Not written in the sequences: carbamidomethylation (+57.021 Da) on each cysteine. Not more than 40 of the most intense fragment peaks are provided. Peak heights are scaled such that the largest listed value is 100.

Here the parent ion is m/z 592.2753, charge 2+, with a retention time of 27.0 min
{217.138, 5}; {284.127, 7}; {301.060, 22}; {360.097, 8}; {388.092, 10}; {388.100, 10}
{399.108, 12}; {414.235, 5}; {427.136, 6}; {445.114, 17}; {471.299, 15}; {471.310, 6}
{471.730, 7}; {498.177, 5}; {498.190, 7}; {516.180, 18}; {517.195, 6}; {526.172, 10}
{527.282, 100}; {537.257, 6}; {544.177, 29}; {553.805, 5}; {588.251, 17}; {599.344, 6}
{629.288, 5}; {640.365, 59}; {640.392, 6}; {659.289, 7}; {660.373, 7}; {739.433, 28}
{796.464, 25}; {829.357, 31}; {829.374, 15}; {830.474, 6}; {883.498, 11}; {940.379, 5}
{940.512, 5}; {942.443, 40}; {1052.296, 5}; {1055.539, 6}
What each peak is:
- y5, 527.28
- y6 +L, 640.37
- y7 +V, 739.43
- y8 +G, 796.46
- y9 +S, 883.50
- y10 +G, 940.51
- b2 +Y(+79.97)G, 301.06
- b3 +S, 388.09
- b4 +G, 445.11
- b5 +V, 544.18
- b9, 940.38
- b5-H2O, 526.17
- a3, 360.10
- internal-PDA, 284.13
Best candidate: Y(+79.97)GSGVLPDAPK - confident, 99%
Modifications: phosphorylation on Y1
Theoretical neutral mass: 1182.5322 Da
Precursor error: +3.2 ppm
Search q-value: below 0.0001
Measured neutral mass: 1182.536 Da
Stretches of unproven order: P7-A9, P10-K11

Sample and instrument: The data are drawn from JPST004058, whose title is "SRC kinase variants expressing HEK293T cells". The specimen is from Homo sapiens. Recorded for this sample: strain: HEK293T; material: cell lysate; extract: TiO2 phosphopeptide enrichment. Peptides were produced with trypsin as the protease.